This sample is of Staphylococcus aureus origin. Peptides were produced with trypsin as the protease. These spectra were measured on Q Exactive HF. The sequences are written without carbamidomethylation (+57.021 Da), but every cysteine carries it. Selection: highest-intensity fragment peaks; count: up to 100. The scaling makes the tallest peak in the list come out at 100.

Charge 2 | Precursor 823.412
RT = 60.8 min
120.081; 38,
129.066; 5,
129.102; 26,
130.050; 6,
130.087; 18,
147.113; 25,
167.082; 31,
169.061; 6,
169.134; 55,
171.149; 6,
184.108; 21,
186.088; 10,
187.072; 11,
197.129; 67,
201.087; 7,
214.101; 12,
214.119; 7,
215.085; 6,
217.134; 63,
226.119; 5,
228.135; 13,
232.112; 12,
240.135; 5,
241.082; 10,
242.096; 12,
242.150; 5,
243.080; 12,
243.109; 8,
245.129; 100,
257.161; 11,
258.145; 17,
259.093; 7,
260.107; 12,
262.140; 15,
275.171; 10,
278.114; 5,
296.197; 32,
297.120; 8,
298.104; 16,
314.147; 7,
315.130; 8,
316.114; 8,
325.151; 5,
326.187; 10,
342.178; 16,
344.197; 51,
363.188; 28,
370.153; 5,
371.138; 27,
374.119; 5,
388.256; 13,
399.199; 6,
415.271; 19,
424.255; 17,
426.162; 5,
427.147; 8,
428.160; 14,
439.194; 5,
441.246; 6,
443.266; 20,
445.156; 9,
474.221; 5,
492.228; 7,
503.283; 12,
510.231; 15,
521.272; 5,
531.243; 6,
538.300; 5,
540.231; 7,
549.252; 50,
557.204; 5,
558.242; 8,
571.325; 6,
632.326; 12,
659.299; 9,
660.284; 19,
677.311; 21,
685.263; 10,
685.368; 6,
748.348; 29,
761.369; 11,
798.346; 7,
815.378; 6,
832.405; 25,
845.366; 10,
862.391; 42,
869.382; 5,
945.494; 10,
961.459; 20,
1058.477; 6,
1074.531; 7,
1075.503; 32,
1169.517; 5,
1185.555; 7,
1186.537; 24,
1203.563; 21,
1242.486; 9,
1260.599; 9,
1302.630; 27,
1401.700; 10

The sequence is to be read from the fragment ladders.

The precursor appears at m/z 823.412 with charge 2+; its neutral mass is 1644.809 Da.

y series, reading in from the C-terminus, initial value water plus a proton (19.018):
y1 147.113: +128.095 = K
y2 262.140: +115.027 = D
y3 363.188: +101.048 = T
y4 492.228: +129.040 = E
y5 549.252: +57.024 = G
y6 677.311: +128.059 = Q
y7 748.348: +71.037 = A
y8 862.391: +114.043 = N
y9 961.459: +99.068 = V
y10 1075.503: +114.044 = N
y11 1203.563: +128.060 = Q
y12 1302.630: +99.067 = V
y13 1401.700: +99.070 = V
From the last y ion to the intact peptide (MH+): 244.12 = a gap that may be F + P, or L/I + M (this step gives no order)

Series: b; read from: N-terminus; start: a proton (1.007):
b2 245.129: +244.122 = a gap that may be F + P, or L/I + M (this step gives no order)
b3 344.197: +99.068 = V
b4 443.266: +99.069 = V
b5 571.325: +128.059 = Q
b6 685.368: +114.043 = N

The steps fix (244.122 Da)VVQNVNAQGETDK, where a mass stands for residues that they leave open.

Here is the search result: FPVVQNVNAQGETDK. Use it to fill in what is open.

244.122: FP, 244.121 by calculation
Calculated mass 1644.811 Da; observed 1644.809 Da.

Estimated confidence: almost certain, 99%
Peak assignments:
* 120.081 = F immonium
* 129.102 = y1-H2O
* 130.087 = y1-NH3
* 147.113 = y1
* 169.061 = internal GE-H2O
* 169.134 = internal PV-CO
* 186.088 = internal NA
* 187.072 = internal GE
* 197.129 = internal PV
* 214.119 = internal NV
* 217.134 = a2
* 228.135 = internal VQ
* 243.109 = internal QN
* 245.129 = b2
* 262.140 = y2
* 296.197 = internal PVV
* 297.120 = internal QGE-H2O
* 314.147 = internal NAQ
* 315.130 = internal QGE
* 326.187 = b3-H2O
* 342.178 = internal VQN
* 344.197 = b3
* 363.188 = y3
* 399.199 = internal NVNA
* 415.271 = a4
* 424.255 = internal PVVQ
* 441.246 = internal VVQN
* 443.266 = b4
* 474.221 = y4-H2O
* 492.228 = y4
* 531.243 = y5-H2O
* 538.300 = internal PVVQN
* 549.252 = y5
* 571.325 = b5
* 659.299 = y6-H2O
* 660.284 = y6-NH3
* 677.311 = y6
* 685.368 = b6
* 748.348 = y7
* 845.366 = y8-NH3
* 862.391 = y8
* 961.459 = y9
* 1058.477 = y10-NH3
* 1075.503 = y10
* 1185.555 = y11-H2O
* 1186.537 = y11-NH3
* 1203.563 = y11
* 1302.630 = y12
* 1401.700 = y13
Apparently also in the isolation window: QMQGEEIAEEDLQK (2+, m/z 824.38): b2 260.107, y2 275.171, y3 388.256, y4 503.283, y5 632.326, y6 761.369, y7 832.405, y8 945.494, y9 1074.531, y11 1260.599